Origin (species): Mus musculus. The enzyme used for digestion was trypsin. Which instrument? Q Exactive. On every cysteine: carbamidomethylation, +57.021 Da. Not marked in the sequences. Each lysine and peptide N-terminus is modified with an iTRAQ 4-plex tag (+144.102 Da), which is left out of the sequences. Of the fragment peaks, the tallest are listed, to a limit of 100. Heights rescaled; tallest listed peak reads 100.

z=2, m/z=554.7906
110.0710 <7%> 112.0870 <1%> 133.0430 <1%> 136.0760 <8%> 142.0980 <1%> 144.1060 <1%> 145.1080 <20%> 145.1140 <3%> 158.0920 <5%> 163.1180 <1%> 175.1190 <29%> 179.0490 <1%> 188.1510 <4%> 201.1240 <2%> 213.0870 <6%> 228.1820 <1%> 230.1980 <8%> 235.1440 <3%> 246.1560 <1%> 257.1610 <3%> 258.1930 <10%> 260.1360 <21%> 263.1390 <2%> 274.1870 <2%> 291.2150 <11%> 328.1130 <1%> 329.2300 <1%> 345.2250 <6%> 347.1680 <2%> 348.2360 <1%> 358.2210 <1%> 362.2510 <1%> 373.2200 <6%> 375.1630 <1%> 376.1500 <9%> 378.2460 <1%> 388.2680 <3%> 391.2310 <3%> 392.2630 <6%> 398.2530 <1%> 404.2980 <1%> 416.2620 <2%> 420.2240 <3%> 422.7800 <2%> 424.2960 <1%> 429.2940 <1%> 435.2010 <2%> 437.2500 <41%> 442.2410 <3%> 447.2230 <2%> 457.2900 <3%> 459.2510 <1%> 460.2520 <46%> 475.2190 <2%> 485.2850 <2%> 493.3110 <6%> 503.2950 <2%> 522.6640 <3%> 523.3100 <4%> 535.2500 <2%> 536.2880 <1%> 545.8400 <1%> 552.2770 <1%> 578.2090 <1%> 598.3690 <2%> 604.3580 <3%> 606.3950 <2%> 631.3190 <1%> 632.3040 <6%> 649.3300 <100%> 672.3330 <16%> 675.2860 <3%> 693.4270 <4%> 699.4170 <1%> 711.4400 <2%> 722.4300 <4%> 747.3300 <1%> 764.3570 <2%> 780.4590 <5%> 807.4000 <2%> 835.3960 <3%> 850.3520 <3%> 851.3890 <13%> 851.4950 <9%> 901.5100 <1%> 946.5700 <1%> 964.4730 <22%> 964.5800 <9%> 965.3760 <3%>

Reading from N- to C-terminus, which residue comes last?
It is arginine (R).

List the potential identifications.
LSDPDYVR
Match confidence: 99%

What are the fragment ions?
175.1190 y(1) | 274.1870 y(2) | 437.2500 y(3) | 552.2770 y(4) | 649.3300 y(5) | 764.3570 y(6) | 851.3890 y(7) | 258.1930 b(1) | 345.2250 b(2) | 460.2520 b(3) | 672.3330 b(5) | 835.3960 b(6) | 158.0920 y(1)-NH3 | 257.1610 y(2)-NH3 | 420.2240 y(3)-NH3 | 535.2500 y(4)-NH3 | 631.3190 y(5)-H2O | 632.3040 y(5)-NH3 | 747.3300 y(6)-NH3 | 442.2410 b(3)-H2O | 230.1980 a(1) | 807.4000 a(6) | 213.0870 int DP | 235.1440 int YV-CO | 263.1390 int YV | 328.1130 int DPD | 376.1500 int PDY | 475.2190 int PDYV | 112.0870 imm(R-NH3) | 136.0760 imm(Y) | 145.1080 intact tag

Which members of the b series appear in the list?
b1, b2, b3, b5 and b6.

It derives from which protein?
Dynein axonemal heavy chain 7 (Dnah7b, L7N1Y0), residues 3059 to 3066 (shared; other genes: 1).

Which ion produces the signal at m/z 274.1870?
Identity of m/z 274.1870: y(2) - the last 2 residues (VR), charge 1+.